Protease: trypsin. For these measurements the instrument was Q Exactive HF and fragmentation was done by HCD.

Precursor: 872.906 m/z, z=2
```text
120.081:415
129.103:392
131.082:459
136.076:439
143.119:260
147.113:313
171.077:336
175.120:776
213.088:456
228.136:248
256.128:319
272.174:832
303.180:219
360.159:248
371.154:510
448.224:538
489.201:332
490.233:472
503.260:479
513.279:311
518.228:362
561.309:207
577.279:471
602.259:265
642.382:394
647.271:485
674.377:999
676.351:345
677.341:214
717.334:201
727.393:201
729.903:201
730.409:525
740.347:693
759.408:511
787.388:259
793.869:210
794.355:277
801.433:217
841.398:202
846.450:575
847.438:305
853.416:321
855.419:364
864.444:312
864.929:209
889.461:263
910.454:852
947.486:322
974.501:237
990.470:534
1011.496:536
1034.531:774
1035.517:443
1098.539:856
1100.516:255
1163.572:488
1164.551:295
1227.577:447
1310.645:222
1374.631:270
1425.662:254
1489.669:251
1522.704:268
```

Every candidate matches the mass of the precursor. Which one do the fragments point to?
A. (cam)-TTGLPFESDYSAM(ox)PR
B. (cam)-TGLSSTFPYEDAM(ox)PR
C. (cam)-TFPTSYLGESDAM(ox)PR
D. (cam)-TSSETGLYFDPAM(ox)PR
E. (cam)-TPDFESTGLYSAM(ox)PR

Choose E, (cam)-TPDFESTGLYSAM(ox)PR. b and y ions that find a matching peak: 5 for A, 4 for B, 3 for C, 3 for D and 16 for E.

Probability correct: 85%
Fragment matches: 1098.539 y10 | 910.454 y8 | 272.174 y2 | 175.120 y1 | 1034.531 y10-CH4SO | 740.347 y6 | 846.450 y8-CH4SO | 1011.496 y9 | 371.154 b3 | 1163.572 y11-CH4SO | 647.271 b5 | 490.233 a4 | 577.279 y5 | 131.082 a1 | 1227.577 y11 | 136.076 imm Y | 120.081 imm F | 518.228 b4 | 489.201 int. PDFE | 853.416 y7 | 256.128 b2 | 513.279 y5-CH4SO | 1374.631 y12 | 1489.669 y13 | 360.159 int. PDF | 228.136 a2 | 1310.645 y12-CH4SO | 793.869 y14 2+